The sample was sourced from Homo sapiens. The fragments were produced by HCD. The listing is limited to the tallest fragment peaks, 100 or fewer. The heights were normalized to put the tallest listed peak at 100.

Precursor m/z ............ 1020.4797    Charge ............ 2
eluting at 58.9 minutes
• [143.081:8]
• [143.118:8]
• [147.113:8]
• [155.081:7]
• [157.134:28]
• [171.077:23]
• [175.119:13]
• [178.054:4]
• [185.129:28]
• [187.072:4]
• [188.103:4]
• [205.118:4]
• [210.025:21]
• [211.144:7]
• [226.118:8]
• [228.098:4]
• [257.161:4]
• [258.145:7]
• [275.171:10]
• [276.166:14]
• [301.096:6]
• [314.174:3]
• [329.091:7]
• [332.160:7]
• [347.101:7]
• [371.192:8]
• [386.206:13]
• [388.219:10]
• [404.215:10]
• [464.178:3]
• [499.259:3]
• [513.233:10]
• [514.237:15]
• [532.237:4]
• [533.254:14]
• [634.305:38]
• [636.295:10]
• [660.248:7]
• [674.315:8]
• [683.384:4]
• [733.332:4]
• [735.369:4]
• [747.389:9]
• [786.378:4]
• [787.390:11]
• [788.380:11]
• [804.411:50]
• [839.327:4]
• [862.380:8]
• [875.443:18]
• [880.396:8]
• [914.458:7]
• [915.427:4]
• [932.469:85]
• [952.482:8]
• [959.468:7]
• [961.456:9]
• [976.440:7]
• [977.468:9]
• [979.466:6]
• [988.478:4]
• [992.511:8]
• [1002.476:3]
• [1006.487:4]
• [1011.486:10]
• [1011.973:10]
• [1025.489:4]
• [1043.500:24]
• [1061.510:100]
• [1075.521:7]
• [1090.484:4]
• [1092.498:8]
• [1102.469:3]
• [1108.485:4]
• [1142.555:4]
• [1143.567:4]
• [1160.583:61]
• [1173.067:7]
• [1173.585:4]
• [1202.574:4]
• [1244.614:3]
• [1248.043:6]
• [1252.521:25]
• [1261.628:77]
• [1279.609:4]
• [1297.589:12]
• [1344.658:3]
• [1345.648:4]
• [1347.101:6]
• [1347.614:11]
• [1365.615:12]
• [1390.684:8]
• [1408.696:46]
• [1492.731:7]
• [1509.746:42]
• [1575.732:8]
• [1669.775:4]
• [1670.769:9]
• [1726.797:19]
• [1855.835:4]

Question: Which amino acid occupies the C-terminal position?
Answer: Lysine [K].

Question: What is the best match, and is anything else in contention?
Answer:
#1 ALEGC[+57.0215]TFTVEGAGLTEEQK | 0.99

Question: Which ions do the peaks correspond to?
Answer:
y1 147.11
a2 157.13
b2 185.13
int EG 187.07
y2-H2O 257.16
y2-NH3 258.15
y2 275.17
b3 314.17
int EGC[+57.0215]-H2O 329.09
int EGC[+57.0215] 347.10
b4 371.19
y3-H2O 386.21
y3 404.22
y4 533.25
y5 634.31
y6 747.39
y7-NH3 787.39
y7 804.41
b8-H2O 862.38
y8 875.44
y9-H2O 914.46
y9 932.47
p-H2O++ 1011.49
p-NH3++ 1011.97
y10-H2O 1043.50
y10 1061.51
b10-H2O 1090.48
y11 1160.58
y12 1261.63
y13-H2O 1390.68
y13 1408.70
y14 1509.75
y15 1669.78
y16 1726.80
y17 1855.84

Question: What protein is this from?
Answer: Protein-glutamine gamma-glutamyltransferase 2 (TGM2, P21980), residues 616 to 634.

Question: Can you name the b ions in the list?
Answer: b2, b3 and b4.

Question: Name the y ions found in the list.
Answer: y1, y2, y3, y4, y5, y6, y7, y8, y9, y10, y11, y12, y13, y14, y15, y16 and y17.

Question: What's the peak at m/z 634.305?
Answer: Ion y5 is the peak at m/z 634.305: the last 5 residues (TEEQK), charge 1+.